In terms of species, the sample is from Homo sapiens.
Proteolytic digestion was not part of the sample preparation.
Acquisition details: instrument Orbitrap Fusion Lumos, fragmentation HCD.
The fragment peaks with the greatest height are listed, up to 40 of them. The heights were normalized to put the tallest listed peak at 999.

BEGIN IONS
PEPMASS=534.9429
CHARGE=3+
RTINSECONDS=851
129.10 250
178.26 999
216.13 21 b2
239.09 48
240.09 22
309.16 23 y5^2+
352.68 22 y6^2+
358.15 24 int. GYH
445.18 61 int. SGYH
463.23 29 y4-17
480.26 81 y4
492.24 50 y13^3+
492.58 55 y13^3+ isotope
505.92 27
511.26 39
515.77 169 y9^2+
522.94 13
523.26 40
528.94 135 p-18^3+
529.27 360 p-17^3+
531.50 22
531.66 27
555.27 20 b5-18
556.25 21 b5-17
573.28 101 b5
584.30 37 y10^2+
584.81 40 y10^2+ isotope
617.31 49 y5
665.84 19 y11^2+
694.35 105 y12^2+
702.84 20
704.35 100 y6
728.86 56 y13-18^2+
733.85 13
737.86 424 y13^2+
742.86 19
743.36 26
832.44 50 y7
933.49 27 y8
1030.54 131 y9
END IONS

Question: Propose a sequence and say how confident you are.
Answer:
1. KSGYHPTKSHSFRA: 99%